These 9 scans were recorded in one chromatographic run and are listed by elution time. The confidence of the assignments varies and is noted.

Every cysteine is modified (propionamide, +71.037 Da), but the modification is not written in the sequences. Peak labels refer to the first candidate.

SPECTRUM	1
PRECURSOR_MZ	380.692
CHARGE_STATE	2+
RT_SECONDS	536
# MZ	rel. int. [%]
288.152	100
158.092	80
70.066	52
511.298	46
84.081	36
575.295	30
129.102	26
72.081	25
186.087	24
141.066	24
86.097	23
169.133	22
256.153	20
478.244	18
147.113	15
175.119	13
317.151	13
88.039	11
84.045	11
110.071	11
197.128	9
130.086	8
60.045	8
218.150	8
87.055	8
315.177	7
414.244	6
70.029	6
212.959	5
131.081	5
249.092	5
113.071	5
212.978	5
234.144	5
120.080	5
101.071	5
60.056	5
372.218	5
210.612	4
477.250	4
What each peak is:
70.066	immonium P
72.081	immonium V
87.055	a1
158.092	a2
169.133	internal-PV-28
175.119	y1
186.087	b2
197.128	internal-PV
256.153	y5-64^2
288.152	y5^2
315.177	y3-64
414.244	y4-64
478.244	y4
511.298	y5-64
575.295	y5
Putative peptide: NAPVGM(ox)R
How sure: very low

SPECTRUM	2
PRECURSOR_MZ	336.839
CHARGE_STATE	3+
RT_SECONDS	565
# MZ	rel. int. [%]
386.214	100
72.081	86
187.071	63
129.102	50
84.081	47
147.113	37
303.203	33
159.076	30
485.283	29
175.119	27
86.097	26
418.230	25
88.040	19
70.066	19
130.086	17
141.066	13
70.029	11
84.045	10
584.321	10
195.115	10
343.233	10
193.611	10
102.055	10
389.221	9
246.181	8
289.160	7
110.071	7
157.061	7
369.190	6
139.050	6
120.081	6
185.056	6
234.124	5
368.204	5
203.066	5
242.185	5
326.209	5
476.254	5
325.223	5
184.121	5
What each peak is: -
Putative peptide: no peptide assigned

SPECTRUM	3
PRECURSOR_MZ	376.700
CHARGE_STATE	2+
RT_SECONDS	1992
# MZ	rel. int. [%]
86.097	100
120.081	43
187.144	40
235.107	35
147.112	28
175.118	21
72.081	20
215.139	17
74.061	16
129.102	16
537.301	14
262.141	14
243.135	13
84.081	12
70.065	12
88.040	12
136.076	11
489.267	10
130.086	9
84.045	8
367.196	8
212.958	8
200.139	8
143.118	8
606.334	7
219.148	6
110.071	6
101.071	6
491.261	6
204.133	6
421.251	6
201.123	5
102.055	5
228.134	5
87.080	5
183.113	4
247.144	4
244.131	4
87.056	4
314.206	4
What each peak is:
84.045	immonium Q-17
84.081	immonium K-17
86.097	immonium L/I
101.071	immonium Q
129.102	y1-18
130.086	y1-17
136.076	immonium Y
147.112	y1
204.133	y2
367.196	y3
537.301	y5
Putative peptide: SQLGYGK
How sure: medium

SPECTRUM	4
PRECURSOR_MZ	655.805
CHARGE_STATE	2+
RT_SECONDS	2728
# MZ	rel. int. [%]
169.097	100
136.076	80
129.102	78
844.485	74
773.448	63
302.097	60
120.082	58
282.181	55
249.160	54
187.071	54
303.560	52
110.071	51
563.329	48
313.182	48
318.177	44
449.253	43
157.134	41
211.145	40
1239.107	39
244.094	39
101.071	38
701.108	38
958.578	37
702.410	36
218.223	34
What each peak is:
129.102	y1-18
169.097	b2
449.253	y3
Putative peptide: APSECRM(ox)CKK
How sure: very low

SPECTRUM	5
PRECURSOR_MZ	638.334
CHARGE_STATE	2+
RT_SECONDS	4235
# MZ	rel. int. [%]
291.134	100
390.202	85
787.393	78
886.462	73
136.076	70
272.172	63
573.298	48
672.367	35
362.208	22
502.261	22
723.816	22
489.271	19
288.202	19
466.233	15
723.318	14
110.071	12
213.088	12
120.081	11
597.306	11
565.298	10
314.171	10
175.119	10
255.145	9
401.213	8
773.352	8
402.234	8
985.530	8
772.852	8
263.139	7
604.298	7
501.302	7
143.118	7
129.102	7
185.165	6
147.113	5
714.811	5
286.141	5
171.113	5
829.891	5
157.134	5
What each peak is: -
Putative peptide: no confident match

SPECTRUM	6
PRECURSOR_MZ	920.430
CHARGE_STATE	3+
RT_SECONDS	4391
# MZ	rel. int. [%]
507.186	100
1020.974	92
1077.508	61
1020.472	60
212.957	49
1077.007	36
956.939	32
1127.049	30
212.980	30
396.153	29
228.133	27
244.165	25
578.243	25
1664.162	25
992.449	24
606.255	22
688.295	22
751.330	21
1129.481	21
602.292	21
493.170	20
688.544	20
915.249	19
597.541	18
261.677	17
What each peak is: -
Putative peptide: unknown

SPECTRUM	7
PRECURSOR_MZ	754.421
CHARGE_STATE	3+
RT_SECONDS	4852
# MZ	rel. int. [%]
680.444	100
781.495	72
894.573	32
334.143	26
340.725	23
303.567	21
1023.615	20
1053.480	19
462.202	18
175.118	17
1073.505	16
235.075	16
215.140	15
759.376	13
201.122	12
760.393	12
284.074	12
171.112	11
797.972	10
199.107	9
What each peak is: -
Putative peptide: no reliable match

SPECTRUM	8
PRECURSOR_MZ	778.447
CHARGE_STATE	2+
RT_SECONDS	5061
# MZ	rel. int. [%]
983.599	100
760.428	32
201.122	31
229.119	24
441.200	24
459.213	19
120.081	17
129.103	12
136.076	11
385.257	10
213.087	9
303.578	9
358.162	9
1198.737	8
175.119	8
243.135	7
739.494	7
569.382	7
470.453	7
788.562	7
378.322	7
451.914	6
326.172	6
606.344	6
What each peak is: -
Putative peptide: not identified

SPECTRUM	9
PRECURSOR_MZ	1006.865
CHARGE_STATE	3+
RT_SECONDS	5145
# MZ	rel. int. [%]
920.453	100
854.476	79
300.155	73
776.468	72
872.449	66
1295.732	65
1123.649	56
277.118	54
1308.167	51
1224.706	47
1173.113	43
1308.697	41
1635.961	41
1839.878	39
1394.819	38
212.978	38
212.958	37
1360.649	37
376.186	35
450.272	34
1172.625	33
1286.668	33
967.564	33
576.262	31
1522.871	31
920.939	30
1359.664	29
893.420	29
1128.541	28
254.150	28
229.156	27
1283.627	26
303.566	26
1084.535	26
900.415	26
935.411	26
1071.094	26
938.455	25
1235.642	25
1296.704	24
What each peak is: -
Putative peptide: unknown

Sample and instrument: Sample origin: Bos taurus. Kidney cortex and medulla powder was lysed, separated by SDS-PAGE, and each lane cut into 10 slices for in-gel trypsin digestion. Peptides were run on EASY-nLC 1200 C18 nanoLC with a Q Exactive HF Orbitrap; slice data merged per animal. Sample details: strain: German Holstein; material: kidney cortex and medulla; medium: total mixed ration, 15% crude protein. Protease used: trypsin. Spectrometer: Q Exactive HF.